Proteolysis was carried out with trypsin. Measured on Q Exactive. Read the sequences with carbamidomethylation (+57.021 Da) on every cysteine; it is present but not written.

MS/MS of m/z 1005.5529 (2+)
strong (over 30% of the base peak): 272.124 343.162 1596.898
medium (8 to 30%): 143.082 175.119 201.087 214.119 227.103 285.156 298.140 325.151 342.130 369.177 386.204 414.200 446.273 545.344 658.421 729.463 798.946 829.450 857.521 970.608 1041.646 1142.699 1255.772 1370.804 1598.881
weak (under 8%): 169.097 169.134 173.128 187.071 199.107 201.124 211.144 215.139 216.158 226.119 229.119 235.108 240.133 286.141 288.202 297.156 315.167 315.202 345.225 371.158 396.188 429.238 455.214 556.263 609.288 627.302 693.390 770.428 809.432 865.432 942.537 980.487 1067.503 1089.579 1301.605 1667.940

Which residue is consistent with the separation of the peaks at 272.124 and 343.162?
The match is alanine (A): gap 71.038, residue mass 71.037.

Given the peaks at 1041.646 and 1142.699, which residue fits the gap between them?
Gap 101.053: threonine (T), residue mass 101.048.

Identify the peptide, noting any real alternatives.
AAEAAPEDLTALQALVTGLR
Probability correct: 0.90

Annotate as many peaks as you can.
143.082 [b_2] | 169.097 [internal-AP] | 173.128 [internal-VT-CO] | 175.119 [y_1] | 199.107 [internal-PE-CO] | 201.087 [internal-AE] | 201.124 [internal-VT] | 215.139 [internal-LT] | 227.103 [internal-PE] | 229.119 [internal-DL] | 240.133 [internal-AAP] | 272.124 [b_3] | 288.202 [y_2] | 298.140 [internal-APE] | 315.167 [a_4] | 325.151 [b_4-H2O] | 342.130 [internal-PED] | 343.162 [b_4] | 345.225 [y_3] | 369.177 [internal-EAAP] | 386.204 [a_5] | 396.188 [b_5-H2O] | 414.200 [b_5] | 446.273 [y_4] | 455.214 [internal-PEDL] | 545.344 [y_5] | 556.263 [internal-PEDLT] | 627.302 [internal-PEDLTA] | 658.421 [y_6] | 729.463 [y_7] | 798.946 [y_15(2+)] | 857.521 [y_8] | 970.608 [y_9] | 1041.646 [y_10] | 1142.699 [y_11] | 1255.772 [y_12] | 1370.804 [y_13] | 1596.898 [y_15] | 1667.940 [y_16]

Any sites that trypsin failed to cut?
None were missed.